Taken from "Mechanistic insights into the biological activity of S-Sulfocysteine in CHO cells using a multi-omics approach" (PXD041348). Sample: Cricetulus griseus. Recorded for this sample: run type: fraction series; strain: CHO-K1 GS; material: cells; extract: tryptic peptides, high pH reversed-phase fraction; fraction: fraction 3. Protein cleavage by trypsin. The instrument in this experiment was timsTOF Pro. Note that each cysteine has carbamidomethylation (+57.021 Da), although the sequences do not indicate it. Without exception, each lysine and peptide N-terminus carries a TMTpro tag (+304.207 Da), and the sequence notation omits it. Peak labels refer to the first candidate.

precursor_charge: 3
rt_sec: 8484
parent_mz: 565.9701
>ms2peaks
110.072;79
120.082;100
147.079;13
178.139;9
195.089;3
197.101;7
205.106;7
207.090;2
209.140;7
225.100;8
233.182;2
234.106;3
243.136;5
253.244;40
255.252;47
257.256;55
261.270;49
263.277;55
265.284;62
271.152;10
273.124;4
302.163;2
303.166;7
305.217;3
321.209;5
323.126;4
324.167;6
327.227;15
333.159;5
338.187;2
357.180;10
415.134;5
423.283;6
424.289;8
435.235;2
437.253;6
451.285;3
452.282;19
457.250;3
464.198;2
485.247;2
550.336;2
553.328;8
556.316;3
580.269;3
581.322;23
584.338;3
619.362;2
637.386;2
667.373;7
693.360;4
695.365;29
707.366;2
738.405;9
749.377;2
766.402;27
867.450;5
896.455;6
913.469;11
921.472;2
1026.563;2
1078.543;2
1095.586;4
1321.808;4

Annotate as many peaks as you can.
y1+ +Q (147.079) | y2+ +S (234.106) | b1+ +F (452.282) | b2+ +E (581.322) | b3+ +N (695.365) | b4+ +A (766.402) | b5+ +F (913.469) | b6+ +L (1026.563) | b4-NH3+ (749.377) | b5-NH3+ (896.455) | b7-H2O+ (1095.586) | a1+ (424.289) | a2+ (553.328) | a3+ (667.373) | a4+ (738.405) | int(SHV) (324.167) | int(FLSH) (485.247) | Imm-H (110.072) | Imm-F (120.082)

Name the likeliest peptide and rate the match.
{"FENAFLSHVISQ": "firm"}

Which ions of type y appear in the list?
y1 and y2.

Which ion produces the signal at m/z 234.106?
At m/z 234.106: y2+, corresponding to the last 2 residues (SQ), charge 1+.